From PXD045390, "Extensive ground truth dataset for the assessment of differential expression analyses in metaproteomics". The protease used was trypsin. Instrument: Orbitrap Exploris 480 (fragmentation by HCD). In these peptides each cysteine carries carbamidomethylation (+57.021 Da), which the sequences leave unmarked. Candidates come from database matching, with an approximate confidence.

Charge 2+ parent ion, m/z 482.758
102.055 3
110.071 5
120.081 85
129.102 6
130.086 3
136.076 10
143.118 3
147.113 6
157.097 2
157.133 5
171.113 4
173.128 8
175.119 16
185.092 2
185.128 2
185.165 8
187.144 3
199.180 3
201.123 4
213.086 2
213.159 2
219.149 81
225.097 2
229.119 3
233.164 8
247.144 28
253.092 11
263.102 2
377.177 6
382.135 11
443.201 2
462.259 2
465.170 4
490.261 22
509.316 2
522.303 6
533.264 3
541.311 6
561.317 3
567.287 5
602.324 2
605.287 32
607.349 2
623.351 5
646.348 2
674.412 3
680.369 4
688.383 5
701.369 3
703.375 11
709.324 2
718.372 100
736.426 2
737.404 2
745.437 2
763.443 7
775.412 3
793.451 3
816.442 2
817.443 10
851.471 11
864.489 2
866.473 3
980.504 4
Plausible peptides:
1. FVLDLSDR, 99%
Mods: none | Calculated monoisotopic mass: 963.5025 Da | Share of listed intensity explained: 66% | Bond coverage: 6 of 7 | Measured neutral mass: 963.501 Da | Residues the ladder does not order: S6-D7
Labelled peaks: {"718.372": "y(6)", "120.081": "imm(F)", "219.149": "a(2)", "605.287": "y(5)", "247.144": "b(2)", "490.261": "y(4)", "175.119": "y(1)", "817.443": "y(7)", "173.128": "LS-28 internal", "185.165": "VL-28 internal", "377.177": "y(3)", "201.123": "LS internal", "229.119": "LD internal", "213.159": "VL internal"}
Looks chimeric with: VALLSFGTR (2+), giving b(2) 171.113, y(5) 567.287, y(6) 680.369, y(7) 793.451, y(8) 864.489